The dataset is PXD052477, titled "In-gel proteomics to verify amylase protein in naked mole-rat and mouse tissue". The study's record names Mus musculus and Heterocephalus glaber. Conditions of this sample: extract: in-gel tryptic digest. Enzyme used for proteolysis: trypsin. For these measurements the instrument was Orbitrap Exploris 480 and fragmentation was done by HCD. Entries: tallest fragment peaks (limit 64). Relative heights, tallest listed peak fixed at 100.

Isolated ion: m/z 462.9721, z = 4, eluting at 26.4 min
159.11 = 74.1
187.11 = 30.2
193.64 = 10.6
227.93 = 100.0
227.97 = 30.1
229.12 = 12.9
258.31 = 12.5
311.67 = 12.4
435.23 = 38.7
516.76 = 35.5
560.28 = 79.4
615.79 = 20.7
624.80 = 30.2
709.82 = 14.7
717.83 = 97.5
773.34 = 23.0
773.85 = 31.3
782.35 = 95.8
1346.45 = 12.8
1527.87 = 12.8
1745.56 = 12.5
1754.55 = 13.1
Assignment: VSVEGEESYSHWQRR
Reliability: confident, 99%
Runners-up: nothing close
Calculated monoisotopic mass: 1847.8551 Da; Mass error: +2.3 ppm; Intensity explained: 71%; Bonds covered: 7 of 14; Observed mass: 1847.859 Da
Interpreted peaks:
159.11 → a2
187.11 → b2
229.12 → internal VE
435.23 → y6^2
516.76 → y7^2
560.28 → y8^2
615.79 → y9-H2O^2
624.80 → y9^2
717.83 → y11^2
773.34 → y12-H2O^2
773.85 → y12-NH3^2
782.35 → y12^2